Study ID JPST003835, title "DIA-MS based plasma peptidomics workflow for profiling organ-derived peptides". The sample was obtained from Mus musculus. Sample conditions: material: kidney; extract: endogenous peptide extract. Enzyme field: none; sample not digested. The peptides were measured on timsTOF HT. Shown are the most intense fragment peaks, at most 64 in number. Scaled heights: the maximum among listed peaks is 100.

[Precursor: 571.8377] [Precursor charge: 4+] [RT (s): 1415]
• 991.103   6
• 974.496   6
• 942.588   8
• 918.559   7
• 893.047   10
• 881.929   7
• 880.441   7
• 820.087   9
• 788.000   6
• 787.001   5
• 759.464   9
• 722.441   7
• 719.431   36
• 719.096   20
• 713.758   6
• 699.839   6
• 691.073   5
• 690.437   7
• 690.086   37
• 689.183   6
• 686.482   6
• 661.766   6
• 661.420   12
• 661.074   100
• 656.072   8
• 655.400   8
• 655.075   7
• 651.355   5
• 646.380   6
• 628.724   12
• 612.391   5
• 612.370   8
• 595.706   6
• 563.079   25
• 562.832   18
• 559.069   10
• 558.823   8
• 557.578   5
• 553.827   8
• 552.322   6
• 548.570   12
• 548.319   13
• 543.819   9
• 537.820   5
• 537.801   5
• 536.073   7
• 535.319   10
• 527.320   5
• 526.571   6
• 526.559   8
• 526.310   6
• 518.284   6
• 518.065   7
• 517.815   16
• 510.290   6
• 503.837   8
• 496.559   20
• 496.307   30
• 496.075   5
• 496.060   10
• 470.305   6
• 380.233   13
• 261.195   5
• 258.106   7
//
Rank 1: [+42.0106]-SSSPVNVKKLKVSELKEELK
Certainty: very strong
Competing matches: none close
Molecular formula: C101H178N26O33
Explained intensity: 46%
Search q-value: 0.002
Protein match: Heterogeneous nuclear ribonucleoprotein U (Hnrnpu, Q8VEK3)
Residues: 2-21
Protein's organism: Mus musculus
Neutral mass: 2283.322 Da
Fragment matches: 380.233 is y6++ | 496.060 is y17++++ | 517.815 is y18++++ | 518.065 is y18++++ isotope | 518.284 is y4 | 537.801 is y9++ | 595.706 is y15+++ | 628.724 is y16+++ | 646.380 is y5 | 655.400 is b12++ | 661.074 is y17+++ | 690.086 is y18+++ | 719.096 is y19+++ | 719.431 is y19+++ isotope | 722.441 is y12++ | 759.464 is y6 | 893.047 is y15++ | 942.588 is y16++ | 991.103 is y17++